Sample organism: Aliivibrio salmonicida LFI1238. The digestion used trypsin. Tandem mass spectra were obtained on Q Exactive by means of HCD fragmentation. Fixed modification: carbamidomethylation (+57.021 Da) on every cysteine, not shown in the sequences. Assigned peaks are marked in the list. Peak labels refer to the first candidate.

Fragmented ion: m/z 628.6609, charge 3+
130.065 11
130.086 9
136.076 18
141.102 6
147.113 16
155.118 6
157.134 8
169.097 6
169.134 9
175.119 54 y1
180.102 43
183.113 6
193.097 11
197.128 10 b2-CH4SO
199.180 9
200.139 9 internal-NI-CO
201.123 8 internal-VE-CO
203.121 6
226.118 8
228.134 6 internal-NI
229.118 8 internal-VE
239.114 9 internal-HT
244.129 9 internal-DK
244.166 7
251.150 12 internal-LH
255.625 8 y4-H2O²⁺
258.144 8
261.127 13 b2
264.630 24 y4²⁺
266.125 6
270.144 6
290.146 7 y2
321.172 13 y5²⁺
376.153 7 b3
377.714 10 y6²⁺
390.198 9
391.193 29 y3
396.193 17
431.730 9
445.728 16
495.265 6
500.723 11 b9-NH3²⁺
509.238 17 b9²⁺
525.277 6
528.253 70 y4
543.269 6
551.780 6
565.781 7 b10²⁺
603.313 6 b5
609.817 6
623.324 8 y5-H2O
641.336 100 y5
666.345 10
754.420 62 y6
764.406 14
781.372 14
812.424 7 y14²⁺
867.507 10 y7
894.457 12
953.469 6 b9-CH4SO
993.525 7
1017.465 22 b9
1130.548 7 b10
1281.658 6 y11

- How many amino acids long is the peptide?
  Residue count: 16.

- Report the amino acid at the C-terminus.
  R (arginine).

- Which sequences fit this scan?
  #1 LM(+15.99)DKVENGNIILHTDR (99%)